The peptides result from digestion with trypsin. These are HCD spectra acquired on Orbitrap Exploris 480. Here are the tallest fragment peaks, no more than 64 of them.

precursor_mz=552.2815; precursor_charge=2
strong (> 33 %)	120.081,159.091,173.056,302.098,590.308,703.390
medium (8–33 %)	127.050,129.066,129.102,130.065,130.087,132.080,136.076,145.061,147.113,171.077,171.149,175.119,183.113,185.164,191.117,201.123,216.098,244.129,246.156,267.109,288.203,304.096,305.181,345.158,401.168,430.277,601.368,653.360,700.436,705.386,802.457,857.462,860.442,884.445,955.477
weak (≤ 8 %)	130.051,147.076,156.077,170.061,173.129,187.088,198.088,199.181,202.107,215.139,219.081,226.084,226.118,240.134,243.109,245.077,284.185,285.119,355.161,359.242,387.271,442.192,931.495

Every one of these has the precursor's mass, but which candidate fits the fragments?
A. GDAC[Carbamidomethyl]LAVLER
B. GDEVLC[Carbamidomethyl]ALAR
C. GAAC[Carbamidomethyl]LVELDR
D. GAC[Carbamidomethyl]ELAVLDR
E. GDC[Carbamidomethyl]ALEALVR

Choice B, GDEVLC[Carbamidomethyl]ALAR.

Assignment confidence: 0.99
Ions assigned: {"703.39": "y6", "590.31": "y5", "173.06": "b2", "302.10": "b3", "802.46": "y7", "175.12": "y1", "145.06": "a2", "430.28": "y4", "246.16": "y2", "345.16": "int LC[Carbamidomethyl]A", "401.17": "b4", "359.24": "y3", "931.50": "y8"}